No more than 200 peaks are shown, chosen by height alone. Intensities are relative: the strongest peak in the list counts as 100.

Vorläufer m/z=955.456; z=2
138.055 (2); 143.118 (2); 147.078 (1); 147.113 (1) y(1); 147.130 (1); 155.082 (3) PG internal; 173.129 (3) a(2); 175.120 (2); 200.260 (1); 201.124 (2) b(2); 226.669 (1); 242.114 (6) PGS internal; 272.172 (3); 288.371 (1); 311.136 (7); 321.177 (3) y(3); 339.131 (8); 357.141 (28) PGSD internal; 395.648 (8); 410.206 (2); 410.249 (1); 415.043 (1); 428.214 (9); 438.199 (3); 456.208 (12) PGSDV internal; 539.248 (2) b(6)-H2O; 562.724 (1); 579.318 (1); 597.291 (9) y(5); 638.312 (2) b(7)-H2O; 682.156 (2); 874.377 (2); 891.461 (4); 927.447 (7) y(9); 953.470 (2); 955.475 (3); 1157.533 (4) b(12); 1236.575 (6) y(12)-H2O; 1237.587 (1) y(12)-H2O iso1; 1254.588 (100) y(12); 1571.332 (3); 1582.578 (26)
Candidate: SLPGSDVPTESSGVFESSK 90%
Modified residues: none; Formula: C81H128N20O33; Theoretical neutral mass: 1908.8953 Da; Explained intensity: 65%; Cleavages seen: 7 of 18; From protein: C2H2-type domain-containing protein (A0A3Q0KK93); Protein's organism: Schistosoma mansoni; Order not fixed by the main ion series: S1-L2, P3-V7, P8-E10, G13-V14, F15-E16

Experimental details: The specimen is from Schistosoma mansoni. Experimental condition: material: esophageal fragment; time: adult, 45 days after mouse infection. Cleaved with trypsin.